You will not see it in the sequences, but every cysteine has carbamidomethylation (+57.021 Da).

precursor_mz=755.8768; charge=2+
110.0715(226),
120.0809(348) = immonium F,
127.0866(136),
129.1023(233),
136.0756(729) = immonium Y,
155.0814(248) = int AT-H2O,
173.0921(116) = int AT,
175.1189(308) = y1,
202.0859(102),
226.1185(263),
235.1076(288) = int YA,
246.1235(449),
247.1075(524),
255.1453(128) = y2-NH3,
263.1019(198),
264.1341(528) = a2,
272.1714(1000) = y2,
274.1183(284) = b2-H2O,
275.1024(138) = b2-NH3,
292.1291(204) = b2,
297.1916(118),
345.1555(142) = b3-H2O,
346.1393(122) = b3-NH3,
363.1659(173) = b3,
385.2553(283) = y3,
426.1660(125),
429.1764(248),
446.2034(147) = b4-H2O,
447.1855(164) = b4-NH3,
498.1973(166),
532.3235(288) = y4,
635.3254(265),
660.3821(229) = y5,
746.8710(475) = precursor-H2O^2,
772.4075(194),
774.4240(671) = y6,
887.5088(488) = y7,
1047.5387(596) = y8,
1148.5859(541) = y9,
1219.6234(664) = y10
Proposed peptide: QYATCLNQFLPR
Posterior probability: 99%
Lower-ranked matches: n/a
Modified residues: only the fixed ones
Molecular formula: C67H103N19O19S
Calculated monoisotopic mass: 1509.7398 Da
Intensity explained: 74%
Neutral mass: 1509.739 Da

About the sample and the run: The sample is from Dicentrarchus labrax. Experimental condition: material: liver; time: 85 days of feeding. Proteolytic enzyme: trypsin. Acquisition was done on Q Exactive.